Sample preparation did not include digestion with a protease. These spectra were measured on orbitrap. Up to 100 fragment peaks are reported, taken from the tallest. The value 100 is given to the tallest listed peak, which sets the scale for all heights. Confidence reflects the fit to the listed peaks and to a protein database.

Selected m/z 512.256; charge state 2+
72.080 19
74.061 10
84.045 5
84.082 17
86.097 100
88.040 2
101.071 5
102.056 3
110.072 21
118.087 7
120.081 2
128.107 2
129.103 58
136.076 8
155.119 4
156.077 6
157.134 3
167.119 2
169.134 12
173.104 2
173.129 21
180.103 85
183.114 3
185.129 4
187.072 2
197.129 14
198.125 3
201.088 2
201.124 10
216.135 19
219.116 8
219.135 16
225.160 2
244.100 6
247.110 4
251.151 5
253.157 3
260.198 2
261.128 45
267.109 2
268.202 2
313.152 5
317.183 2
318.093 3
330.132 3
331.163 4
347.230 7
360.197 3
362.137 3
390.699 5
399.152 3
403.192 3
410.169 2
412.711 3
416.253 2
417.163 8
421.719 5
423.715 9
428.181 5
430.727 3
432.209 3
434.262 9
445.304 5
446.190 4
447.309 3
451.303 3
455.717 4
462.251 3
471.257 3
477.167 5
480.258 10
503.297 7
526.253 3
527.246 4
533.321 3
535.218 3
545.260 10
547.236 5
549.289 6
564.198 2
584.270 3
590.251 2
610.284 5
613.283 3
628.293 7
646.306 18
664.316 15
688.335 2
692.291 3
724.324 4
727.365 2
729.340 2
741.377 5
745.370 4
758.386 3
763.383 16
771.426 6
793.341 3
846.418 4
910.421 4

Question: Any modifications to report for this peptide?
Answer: Yes. Present: oxidation on M2.

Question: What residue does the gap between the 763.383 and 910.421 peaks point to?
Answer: The step is 147.038; methionine (M) with oxidation has residue mass 147.035 and matches it.

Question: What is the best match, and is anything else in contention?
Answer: IM(+15.99)VDDSKTV (high, 99%)

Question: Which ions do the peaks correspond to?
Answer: 86.097 is imm L/I; 261.128 is b2; 72.080 is imm V; 646.306 is y6-18; 84.082 is imm K-17; 763.383 is y7; 219.135 is y2; 664.316 is y6; 197.129 is b2-64; 201.124 is y2-18; 74.061 is imm T; 480.258 is parent-64(2+); 434.262 is y4; 423.715 is y8-64(2+); 417.163 is int. VDDS; 118.087 is y1; 347.230 is y3; 549.289 is y5; 477.167 is int. M(+15.99)VDD; 313.152 is int. DSK-18; 741.377 is b7-64; 446.190 is int. DDSK; 745.370 is y7-18; 910.421 is y8; 331.163 is int. DSK; 846.418 is y8-64; 455.717 is y8(2+); 330.132 is int. VDD; 526.253 is b5-64; 362.137 is int. M(+15.99)VD; 360.197 is b3; 613.283 is b6-64; 432.209 is int. DSKT; 403.192 is b7(2+); 318.093 is int. DDS; 416.253 is y4-18; 590.251 is b5; 317.183 is int. SKT; 88.040 is imm D

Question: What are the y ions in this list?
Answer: y1, y2, y3, y4, y5, y6, y7 and y8.

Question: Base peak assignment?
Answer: m/z 86.097 is identified as imm L/I, representing the immonium ion of leucine or isoleucine.

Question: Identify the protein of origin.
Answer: Talin-1 (TLN1, Q9Y490), residues 100 to 108.